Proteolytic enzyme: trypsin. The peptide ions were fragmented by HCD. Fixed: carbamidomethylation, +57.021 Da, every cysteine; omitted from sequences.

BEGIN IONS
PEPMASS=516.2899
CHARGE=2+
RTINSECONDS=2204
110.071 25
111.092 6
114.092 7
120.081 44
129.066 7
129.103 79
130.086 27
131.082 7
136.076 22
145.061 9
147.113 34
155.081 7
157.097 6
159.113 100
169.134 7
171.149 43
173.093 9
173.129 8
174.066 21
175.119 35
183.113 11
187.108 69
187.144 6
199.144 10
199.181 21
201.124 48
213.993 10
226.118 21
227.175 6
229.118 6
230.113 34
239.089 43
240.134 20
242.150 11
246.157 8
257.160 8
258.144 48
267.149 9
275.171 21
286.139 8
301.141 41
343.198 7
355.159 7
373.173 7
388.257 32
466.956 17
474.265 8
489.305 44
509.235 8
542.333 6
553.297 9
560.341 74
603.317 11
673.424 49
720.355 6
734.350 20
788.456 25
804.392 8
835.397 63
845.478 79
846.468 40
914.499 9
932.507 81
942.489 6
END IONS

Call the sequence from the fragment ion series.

In neutral form, the 2+ precursor at m/z 516.2899 has a mass of 1030.565 Da.

y ladder (C-terminus first), start = water + proton (19.018):
y1 147.113: +128.095 = K
y2 275.171: +128.058 = Q
y3 388.257: +113.086 = L/I
y4 489.305: +101.048 = T
y5 560.341: +71.036 = A
y6 673.424: +113.083 = L/I
y7 788.456: +115.032 = tentatively D
y8 845.478: +57.022 = G
y9 932.507: +87.029 = S
From the last y ion to the intact peptide (MH+): 99.07 = V

These singly charged ions give only part of the sequence: VSG{115.032}LATLQK. I and L are not distinguished.

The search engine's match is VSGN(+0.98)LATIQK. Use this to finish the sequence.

115.032 Da is N(+0.98), whose residues add up to 115.027.
The peptide's calculated mass is 1030.566 Da.

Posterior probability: 99%
Fragment annotation: y1 (147.113), y2 (275.171), y3 (388.257), y4 (489.305), y5 (560.341), y6 (673.424), y7 (788.456), y8 (845.478), y9 (932.507), b2 (187.108), y1-H2O (129.103), y1-NH3 (130.086), y2-H2O (257.160), y2-NH3 (258.144), y5-H2O (542.333), y9-H2O (914.499), b3-H2O (226.118), a2 (159.113), SG internal (145.061), AT-H2O internal (155.081), AT internal (173.093), N(+0.98)L-CO internal (201.124), N(+0.98)L internal (229.118), IQ internal (242.150), GN(+0.98)L internal (286.139), TIQ internal (343.198), SGN(+0.98)L internal (373.173)